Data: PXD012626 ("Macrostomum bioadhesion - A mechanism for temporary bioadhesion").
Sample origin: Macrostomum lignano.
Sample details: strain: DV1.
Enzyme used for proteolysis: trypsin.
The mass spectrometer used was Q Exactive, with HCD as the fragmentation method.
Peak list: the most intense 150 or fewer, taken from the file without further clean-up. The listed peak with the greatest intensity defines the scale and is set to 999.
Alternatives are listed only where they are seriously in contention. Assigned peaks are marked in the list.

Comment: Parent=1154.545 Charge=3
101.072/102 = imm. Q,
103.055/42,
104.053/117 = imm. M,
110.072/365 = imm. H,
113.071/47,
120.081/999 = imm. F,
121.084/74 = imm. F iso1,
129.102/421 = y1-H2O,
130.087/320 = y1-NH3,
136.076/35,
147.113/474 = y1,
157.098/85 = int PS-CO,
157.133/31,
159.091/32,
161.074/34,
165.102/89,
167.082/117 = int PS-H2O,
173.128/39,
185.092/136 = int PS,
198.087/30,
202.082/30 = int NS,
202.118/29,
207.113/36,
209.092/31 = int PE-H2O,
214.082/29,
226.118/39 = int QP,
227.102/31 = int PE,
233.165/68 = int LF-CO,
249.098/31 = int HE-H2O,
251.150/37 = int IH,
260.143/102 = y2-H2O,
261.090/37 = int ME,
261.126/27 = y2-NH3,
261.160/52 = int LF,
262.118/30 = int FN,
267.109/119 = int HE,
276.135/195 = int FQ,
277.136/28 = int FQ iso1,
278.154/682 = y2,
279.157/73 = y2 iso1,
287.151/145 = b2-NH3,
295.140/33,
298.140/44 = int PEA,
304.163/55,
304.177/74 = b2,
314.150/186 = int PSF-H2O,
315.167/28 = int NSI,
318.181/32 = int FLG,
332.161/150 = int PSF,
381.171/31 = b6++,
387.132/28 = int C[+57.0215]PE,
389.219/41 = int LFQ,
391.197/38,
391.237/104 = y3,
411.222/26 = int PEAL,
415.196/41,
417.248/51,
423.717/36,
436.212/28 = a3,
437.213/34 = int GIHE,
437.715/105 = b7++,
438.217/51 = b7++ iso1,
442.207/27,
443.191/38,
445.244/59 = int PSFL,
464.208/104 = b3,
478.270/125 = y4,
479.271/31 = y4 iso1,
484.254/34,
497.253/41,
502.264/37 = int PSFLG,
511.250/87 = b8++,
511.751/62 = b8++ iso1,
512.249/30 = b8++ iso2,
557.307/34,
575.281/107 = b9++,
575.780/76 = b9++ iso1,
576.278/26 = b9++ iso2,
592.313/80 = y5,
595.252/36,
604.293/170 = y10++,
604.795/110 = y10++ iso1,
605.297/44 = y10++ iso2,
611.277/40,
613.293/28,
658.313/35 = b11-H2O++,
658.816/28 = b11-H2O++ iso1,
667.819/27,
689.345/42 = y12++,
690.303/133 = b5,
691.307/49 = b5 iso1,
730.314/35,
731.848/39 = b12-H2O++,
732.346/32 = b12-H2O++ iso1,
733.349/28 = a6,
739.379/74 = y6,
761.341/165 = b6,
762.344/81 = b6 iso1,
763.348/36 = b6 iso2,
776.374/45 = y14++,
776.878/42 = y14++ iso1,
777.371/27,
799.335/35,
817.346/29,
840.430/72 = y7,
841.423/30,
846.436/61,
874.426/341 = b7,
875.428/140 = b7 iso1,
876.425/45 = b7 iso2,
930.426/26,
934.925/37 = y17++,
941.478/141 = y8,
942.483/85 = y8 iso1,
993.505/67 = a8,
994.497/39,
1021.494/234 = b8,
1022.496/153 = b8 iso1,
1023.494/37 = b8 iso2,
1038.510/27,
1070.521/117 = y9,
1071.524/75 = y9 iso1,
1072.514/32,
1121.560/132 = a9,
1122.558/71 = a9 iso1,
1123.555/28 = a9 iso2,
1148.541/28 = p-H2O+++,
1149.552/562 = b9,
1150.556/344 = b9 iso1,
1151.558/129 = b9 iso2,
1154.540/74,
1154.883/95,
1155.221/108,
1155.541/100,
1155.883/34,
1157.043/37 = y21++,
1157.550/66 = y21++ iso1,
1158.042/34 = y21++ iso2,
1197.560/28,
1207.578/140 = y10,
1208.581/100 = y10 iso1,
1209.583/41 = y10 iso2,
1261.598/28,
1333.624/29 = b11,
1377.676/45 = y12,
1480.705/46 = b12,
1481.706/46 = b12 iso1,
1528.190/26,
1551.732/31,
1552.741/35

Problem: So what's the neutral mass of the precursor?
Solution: 3460.613 Da, the result of (m/z minus 1.00728) times 3.

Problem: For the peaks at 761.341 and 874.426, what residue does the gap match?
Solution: The residue mass of leucine or isoleucine (L/I) is 113.084, which matches the gap of 113.085.

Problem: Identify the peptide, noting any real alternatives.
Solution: {"FRC[+57.0215]PEALFQPSFLGMESSGIHETTFNSIMK": 0.99}

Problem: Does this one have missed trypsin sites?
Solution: 1 in total, after R2.

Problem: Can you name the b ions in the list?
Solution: b2, b3, b5, b6, b7, b8, b9, b11 and b12.

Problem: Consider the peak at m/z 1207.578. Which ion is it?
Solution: mz=1207.578; ion=y10; description=the last 10 residues (HETTFNSIMK), charge 1+